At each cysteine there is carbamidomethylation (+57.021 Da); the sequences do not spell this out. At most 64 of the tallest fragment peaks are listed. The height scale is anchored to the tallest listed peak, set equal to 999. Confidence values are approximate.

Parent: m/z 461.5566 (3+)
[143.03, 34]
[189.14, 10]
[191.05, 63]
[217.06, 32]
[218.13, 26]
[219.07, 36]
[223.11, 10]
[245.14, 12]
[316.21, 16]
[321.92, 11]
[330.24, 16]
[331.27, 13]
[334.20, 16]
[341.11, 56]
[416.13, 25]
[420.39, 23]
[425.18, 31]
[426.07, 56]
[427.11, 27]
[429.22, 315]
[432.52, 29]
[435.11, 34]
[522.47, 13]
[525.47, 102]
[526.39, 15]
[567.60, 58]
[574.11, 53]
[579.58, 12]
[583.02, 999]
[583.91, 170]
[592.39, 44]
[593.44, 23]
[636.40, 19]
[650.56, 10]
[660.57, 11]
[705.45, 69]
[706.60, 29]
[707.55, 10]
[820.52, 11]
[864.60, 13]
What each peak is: y3 +FLR (435.11) | y6 +GGS (636.40) | y10++ (525.47) | y11++ +N[Deamidated] (583.02) | b2 +SM (219.07) | a2 (191.05)
Top hit: SMN[Deamidated]GKPMGGSFLR, 0.98
Calculated monoisotopic mass: 1381.6482 Da | Mass error: -0.2 ppm | Matched intensity: 49% | Bond coverage: 4 of 12 | Observed mass: 1381.648 Da | Order not shown by the fragments: S1-M2, G4-M7, G8-S10, F11-R13

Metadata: The sample comes from Arabidopsis thaliana. The sample was digested using trypsin. Acquired on LTQ Orbitrap Velos. Fragment tolerance: 0.5 m/z.